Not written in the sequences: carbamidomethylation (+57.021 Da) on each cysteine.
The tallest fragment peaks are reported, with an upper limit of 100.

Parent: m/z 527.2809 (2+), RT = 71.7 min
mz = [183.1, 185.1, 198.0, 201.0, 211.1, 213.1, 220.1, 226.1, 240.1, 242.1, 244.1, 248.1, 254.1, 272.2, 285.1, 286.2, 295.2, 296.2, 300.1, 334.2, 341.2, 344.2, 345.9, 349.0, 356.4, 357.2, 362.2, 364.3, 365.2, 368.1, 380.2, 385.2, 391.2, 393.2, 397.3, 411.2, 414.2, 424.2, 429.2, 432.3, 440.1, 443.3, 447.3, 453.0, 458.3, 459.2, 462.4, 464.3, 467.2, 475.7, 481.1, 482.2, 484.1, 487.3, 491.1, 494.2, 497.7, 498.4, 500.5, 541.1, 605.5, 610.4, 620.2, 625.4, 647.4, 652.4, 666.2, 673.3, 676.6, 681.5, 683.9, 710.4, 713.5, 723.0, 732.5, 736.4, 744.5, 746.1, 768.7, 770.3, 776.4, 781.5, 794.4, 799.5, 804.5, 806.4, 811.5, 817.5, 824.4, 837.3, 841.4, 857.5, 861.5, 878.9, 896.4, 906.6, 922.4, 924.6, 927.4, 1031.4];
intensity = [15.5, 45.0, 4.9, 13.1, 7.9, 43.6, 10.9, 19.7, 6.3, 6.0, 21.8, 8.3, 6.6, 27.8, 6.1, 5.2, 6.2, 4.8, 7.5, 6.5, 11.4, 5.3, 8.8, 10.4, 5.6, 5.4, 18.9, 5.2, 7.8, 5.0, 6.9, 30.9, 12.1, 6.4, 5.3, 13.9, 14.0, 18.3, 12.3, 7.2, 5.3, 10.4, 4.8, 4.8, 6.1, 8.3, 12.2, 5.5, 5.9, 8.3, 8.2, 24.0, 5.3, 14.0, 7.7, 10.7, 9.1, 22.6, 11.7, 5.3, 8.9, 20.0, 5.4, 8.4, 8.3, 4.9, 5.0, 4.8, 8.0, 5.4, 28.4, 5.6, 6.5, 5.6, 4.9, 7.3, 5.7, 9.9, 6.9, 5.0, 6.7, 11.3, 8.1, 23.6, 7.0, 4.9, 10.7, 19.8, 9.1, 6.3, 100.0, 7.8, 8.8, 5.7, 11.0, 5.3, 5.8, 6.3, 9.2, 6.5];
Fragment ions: 841.4 (y7); 185.1 (a2); 213.1 (b2); 272.2 (a3); 244.1 (y2-H2O); 411.2 (b4-H2O); 429.2 (b4); 494.2 (y4-H2O); 349.0 (y3); 824.4 (y7-NH3); 625.4 (y5); 300.1 (b3); 922.4 (y8-H2O)
Match: LVSELYSDK
Estimated probability: 85%
Mods: none; Theoretical neutral mass: 1052.5390 Da; Precursor error: +7.8 ppm; Share of listed intensity explained: 28%; Bond coverage: 4 of 8; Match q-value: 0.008; Observed mass: 1052.547 Da; Order taken from the database: L1-V2, L5-Y6, S7-K9

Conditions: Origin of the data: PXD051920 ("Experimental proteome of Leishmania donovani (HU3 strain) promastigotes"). Source species: Leishmania donovani. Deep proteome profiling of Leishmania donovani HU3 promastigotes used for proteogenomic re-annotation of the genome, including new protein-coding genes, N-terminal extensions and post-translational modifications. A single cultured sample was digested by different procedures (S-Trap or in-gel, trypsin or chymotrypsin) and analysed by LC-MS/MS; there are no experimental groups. Sample details: strain: HU3; material: promastigote cells; time: mid-logarithmic growth phase; medium: RPMI with 10% fetal bovine serum and hemin. Proteins were digested with trypsin. Spectra were acquired on LTQ Orbitrap Velos. Fragment masses are of low resolution, good to about 0.5 m/z.